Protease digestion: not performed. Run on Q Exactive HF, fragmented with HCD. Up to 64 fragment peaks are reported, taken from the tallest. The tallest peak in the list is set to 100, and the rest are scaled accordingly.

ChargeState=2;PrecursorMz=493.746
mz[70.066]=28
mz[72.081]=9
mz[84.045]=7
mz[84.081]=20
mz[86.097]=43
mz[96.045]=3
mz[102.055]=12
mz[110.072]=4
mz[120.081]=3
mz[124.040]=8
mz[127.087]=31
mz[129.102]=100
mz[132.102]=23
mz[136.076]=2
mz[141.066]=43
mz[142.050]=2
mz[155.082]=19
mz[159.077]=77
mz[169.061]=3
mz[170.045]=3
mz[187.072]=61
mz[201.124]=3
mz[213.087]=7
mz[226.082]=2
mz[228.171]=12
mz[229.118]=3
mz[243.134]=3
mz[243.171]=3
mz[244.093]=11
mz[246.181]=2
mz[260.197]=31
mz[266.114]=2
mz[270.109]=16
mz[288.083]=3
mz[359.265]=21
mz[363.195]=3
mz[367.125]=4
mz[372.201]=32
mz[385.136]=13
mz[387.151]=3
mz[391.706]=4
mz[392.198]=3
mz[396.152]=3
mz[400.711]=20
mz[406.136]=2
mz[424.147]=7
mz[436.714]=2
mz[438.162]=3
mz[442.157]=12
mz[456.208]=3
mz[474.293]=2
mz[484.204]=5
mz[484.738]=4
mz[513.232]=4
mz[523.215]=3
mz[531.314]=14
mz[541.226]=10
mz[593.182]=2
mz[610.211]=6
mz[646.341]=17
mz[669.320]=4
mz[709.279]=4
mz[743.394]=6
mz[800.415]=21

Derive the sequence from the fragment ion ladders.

The neutral mass calculated from the precursor m/z 493.746 and charge 2+ is 985.477 Da.

With water plus a proton (19.018) as the starting point, the y ladder from the C-terminus reads:
y1 132.102: +113.084 = L/I
y2 260.197: +128.095 = K
y3 359.265: +99.068 = V
y4 474.293: +115.028 = D
y5 531.314: +57.021 = G
y6 646.341: +115.027 = D
y7 743.394: +97.053 = P
y8 800.415: +57.021 = G
MH+ minus the last y ion: 186.07 = a gap that may be W, or A + D, or E + G (this step gives no order)

Take a proton (1.007) as the start and read the b series from the N-terminus:
b 187.072: +186.065 = a gap that may be W, or A + D, or E + G (this step gives no order)
b 244.093: +57.021 = G

These steps get as far as <gap 186.065>GPDGDVKL, leaving the gaps open. L stands for leucine or isoleucine, which have the same mass.

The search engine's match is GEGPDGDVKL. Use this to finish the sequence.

Gap 186.065 -> GE (186.064)
The peptide's calculated mass is 985.472 Da.

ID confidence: 0.99
Matched peaks: 132.102 is y1, 260.197 is y2, 359.265 is y3, 474.293 is y4, 531.314 is y5, 646.341 is y6, 743.394 is y7, 372.201 is y7(2+), 800.415 is y8, 400.711 is y8(2+), 187.072 is b2, 244.093 is b3, 243.171 is y2-17, 363.195 is y7-18(2+), 391.706 is y8-18(2+), 392.198 is y8-17(2+), 169.061 is b2-18, 226.082 is b3-18, 438.162 is b5-18, 610.211 is b7-18, 709.279 is b8-18, 159.077 is a2, 484.738 is parent-18(2+), 127.087 is internal GP-28, 155.082 is internal GP, 213.087 is internal PD, 228.171 is internal VK, 270.109 is internal GPD, 288.083 is internal DGD, 385.136 is internal PDGD, 387.151 is internal DGDV, 484.204 is internal PDGDV, 70.066 is Imm-P, 72.081 is Imm-V, 84.045 is Imm-E-18, 84.081 is Imm-K-17, 86.097 is Imm-L/I, 102.055 is Imm-E